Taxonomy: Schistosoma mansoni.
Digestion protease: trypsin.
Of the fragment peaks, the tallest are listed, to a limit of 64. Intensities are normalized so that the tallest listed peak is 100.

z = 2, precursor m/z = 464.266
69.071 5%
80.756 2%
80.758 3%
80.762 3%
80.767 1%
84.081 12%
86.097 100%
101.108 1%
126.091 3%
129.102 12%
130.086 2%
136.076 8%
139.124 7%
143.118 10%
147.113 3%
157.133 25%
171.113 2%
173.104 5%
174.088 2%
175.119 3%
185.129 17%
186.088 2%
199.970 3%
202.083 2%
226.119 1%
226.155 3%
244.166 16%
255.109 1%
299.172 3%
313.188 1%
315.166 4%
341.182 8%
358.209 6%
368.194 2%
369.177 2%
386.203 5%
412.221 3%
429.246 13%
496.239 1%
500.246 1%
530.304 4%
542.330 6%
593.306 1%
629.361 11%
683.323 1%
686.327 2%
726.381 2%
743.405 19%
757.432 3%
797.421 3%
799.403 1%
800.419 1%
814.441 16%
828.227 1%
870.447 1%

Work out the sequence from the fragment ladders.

The precursor's neutral mass is 926.517 Da, given m/z 464.266 and charge 2+.

y series | from C-terminus | start H2O + H+ (19.018):
y1 147.113: +128.095 = K
y2 244.166: +97.053 = P
y3 358.209: +114.043 = N
y4 429.246: +71.037 = A
y5 542.330: +113.084 = L/I
y6 629.361: +87.031 = S
y7 743.405: +114.044 = N
y8 814.441: +71.036 = A
MH+ - last y ion: 113.08 = L/I

The b-ion series, read from the N-terminus, with a start of 1.007 (one proton):
b2 185.129: +184.122 = a gap consistent with A + L/I
b3 299.172: +114.043 = N
b4 386.203: +87.031 = S

The match is the peptide IANSLANPK. Its calculated mass is 926.519 Da. Telling L from I takes more than these masses.

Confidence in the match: 0.99
Peak labels: imm K-NH3 at 84.081, imm L/I at 86.097, imm K at 101.108, y1-H2O+ at 129.102, y1-NH3+ at 130.086, y1+ at 147.113, a2+ at 157.133, NS-CO internal at 174.088, b2+ at 185.129, AN internal at 186.088, NS internal at 202.083, y2-H2O+ at 226.155, y2+ at 244.166, b3+ at 299.172, NSL internal at 315.166, y3-NH3+ at 341.182, y3+ at 358.209, b4-H2O+ at 368.194, b4-NH3+ at 369.177, b4+ at 386.203, y4-NH3+ at 412.221, y4+ at 429.246, y5+ at 542.330, y6+ at 629.361, y7-NH3+ at 726.381, y7+ at 743.405, y8-NH3+ at 797.421, y8+ at 814.441